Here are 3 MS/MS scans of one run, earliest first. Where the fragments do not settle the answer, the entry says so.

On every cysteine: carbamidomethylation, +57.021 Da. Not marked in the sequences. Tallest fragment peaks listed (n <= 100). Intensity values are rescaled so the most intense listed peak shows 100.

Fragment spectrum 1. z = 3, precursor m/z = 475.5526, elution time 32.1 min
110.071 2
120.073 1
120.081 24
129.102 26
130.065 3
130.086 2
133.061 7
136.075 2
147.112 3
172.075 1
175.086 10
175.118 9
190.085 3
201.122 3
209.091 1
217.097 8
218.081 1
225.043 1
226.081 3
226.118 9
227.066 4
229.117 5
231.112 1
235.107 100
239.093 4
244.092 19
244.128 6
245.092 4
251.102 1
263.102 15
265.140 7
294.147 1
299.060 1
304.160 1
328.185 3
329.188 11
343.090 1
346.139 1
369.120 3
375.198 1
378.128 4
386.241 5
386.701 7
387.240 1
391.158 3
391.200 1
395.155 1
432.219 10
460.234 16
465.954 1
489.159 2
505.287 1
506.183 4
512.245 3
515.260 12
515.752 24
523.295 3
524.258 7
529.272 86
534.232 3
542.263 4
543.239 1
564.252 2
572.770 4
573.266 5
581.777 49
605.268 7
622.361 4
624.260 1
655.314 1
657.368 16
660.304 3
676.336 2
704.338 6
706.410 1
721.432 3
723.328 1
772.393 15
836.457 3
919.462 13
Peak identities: 175.12 = y1, 304.16 = y2, 375.20 = y3, 432.22 = y4, 529.27 = y5, 265.14 = y5^2+, 657.37 = y6, 329.19 = y6^2+, 772.39 = y7, 386.70 = y7^2+, 919.46 = y8, 460.23 = y8^2+, 524.26 = y9^2+, 581.78 = y10^2+, 655.31 = y11^2+, 263.10 = b2, 378.13 = b3, 506.18 = b4, 512.25 = y5-NH3, 515.26 = y9-H2O^2+, 515.75 = y9-NH3^2+, 572.77 = y10-H2O^2+, 573.27 = y10-NH3^2+, 245.09 = b2-H2O, 489.16 = b4-NH3, 235.11 = a2, 226.12 = int(PGA), 244.09 = int(DQ), 244.13 = int(DK), 391.16 = int(FDQ), 120.08 = immonium F
Putative peptide: DFDQFDKPGAER
Estimated confidence: secure, 99%
Backbone bonds with an ion: 11 of 11
Protein match: RNA-binding protein 33 (RBM33, Q96EV2)
Position in protein: 17-28
Species: Homo sapiens

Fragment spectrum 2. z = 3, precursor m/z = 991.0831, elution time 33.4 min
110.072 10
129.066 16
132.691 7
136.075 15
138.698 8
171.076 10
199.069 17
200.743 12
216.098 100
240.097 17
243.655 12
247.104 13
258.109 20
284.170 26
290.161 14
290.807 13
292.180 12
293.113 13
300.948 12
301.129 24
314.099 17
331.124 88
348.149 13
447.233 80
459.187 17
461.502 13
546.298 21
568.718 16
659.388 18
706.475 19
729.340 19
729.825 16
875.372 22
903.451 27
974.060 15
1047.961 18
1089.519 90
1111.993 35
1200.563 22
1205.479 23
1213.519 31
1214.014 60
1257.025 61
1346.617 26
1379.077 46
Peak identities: 284.17 = y2, 447.23 = y3, 546.30 = y4, 659.39 = y5, 903.45 = y7, 1089.52 = y9, 1346.62 = y11, 1213.52 = y20^2+, 1257.03 = y21^2+, 216.10 = b2, 331.12 = b3, 459.19 = b4, 1200.56 = y10-NH3, 729.34 = y12-NH3^2+, 875.37 = y14-NH3^2+, 199.07 = b2-NH3, 314.10 = b3-NH3, 240.10 = int(EQ-H2O), 258.11 = int(EQ), 293.11 = int(EY), 301.13 = int(YH), 110.07 = immonium H, 136.08 = immonium Y, 1214.01 = y20^2+ M+1
Putative peptide: TNDQSGEQESEYEQEQGEDELVYHK
Estimated confidence: secure, 99%
Backbone bonds with an ion: 11 of 24
Protein match: RNA-binding protein 33 (RBM33, Q96EV2)
Position in protein: 107-131
Species: Homo sapiens

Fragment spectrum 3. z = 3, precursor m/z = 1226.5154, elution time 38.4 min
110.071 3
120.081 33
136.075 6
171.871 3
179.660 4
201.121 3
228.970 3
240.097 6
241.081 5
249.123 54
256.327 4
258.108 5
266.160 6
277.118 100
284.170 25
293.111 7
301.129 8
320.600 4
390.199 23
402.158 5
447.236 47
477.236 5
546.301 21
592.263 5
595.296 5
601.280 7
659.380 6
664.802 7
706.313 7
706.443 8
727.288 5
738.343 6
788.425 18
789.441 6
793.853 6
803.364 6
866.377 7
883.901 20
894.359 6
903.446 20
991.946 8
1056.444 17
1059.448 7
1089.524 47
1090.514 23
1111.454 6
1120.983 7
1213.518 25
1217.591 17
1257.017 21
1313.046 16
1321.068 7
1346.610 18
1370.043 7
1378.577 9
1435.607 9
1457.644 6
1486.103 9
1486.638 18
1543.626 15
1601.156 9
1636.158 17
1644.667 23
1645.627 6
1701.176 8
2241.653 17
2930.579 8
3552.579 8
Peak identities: 284.17 = y2, 447.24 = y3, 546.30 = y4, 659.38 = y5, 788.43 = y6, 903.45 = y7, 1089.52 = y9, 1217.59 = y10, 1346.61 = y11, 883.90 = y14^2+, 991.95 = y16^2+, 1056.44 = y17^2+, 1213.52 = y20^2+, 1257.02 = y21^2+, 1321.07 = y22^2+, 1378.58 = y23^2+, 1435.61 = y24^2+, 1486.10 = y25^2+, 277.12 = b2, 390.20 = b3, 477.24 = b4, 592.26 = b5, 706.31 = b6, 266.16 = y2-H2O, 664.80 = y11-H2O^2+, 1457.64 = y12-NH3, 793.85 = y13-NH3^2+, 1370.04 = y23-NH3^2+, 249.12 = a2, 201.12 = int(LS), 240.10 = int(EQ-H2O), 258.11 = int(EQ), 293.11 = int(EY), 301.13 = int(YH), 110.07 = immonium H, 120.08 = immonium F, 136.08 = immonium Y
Putative peptide: FELSDNTNDQSGEQESEYEQEQGEDELVYHK selected as M+1
Estimated confidence: uncertain, 45%
Other possibilities: FELSDN(deam)TNDQSGEQESEYEQEQGEDELVYHK (outside chance, 25%); FELSDNTN(deam)DQSGEQESEYEQEQGEDELVYHK (outside chance, 20%)
Protein match: RNA-binding protein 33 (RBM33, Q96EV2)
Position in protein: 101-131
Species: Homo sapiens

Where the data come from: Source species: Homo sapiens. MS2 fragmentation method: HCD.